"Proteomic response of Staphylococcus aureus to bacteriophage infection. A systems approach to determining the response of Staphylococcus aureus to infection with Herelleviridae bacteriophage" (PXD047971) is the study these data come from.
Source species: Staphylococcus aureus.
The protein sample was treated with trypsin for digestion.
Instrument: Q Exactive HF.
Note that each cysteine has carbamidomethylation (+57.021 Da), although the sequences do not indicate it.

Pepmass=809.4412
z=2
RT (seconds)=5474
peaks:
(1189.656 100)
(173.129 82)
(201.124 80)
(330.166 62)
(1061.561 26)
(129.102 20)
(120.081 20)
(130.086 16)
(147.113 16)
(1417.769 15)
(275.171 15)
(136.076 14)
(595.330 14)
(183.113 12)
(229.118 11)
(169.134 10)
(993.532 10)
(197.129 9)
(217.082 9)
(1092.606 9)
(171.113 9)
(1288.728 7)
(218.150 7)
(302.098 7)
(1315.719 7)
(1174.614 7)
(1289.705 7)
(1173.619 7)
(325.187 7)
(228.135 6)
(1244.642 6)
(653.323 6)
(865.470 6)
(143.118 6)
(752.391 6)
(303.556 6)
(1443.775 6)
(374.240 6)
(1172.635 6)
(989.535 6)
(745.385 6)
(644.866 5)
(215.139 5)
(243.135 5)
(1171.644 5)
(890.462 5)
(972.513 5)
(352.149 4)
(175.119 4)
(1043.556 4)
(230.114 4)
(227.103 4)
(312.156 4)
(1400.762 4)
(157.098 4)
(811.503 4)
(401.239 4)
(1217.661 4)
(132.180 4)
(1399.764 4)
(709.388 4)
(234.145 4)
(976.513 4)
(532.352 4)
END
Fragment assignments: y1-H2O+ at 129.102 | y1-NH3+ at 130.086 | internal-AV-CO at 143.118 | y1+ at 147.113 | internal-VG at 157.098 | internal-VP-CO at 169.134 | internal-AV at 171.113 | a2+ at 173.129 | b2-H2O+ at 183.113 | internal-VP at 197.129 | b2+ at 201.124 | y2+ at 218.150 | internal-VQ at 228.135 | internal-VE at 229.118 | y3+ at 275.171 | b3-H2O+ at 312.156 | internal-PVQ at 325.187 | b3+ at 330.166 | y4+ at 374.240 | y12++ at 595.330 | y13++ at 644.866 | y7+ at 653.323 | y14++ at 709.388 | y8+ at 752.391 | y9+ at 865.470 | y10-NH3+ at 976.513 | y10+ at 993.532 | y11+ at 1092.606 | y12-H2O+ at 1171.644 | y12-NH3+ at 1172.635 | b11+ at 1173.619 | b11+ isotope at 1174.614 | y12+ at 1189.656 | b12+ at 1244.642 | y13+ at 1288.728 | y14-H2O+ at 1399.764 | y14-H2O+ isotope at 1400.762 | y14+ at 1417.769
Match: TVEVPVQLVGEAVGAK and a sodium ion in place of a proton (+21.982 Da), position not fixed by the fragments
Assignment confidence: 90%
Also possible: n/a
Protein match: Large ribosomal subunit protein bL25 (rplY, Q99WA2)
Residues: 101-116
Species: Staphylococcus aureus
Measured neutral mass: 1616.868 Da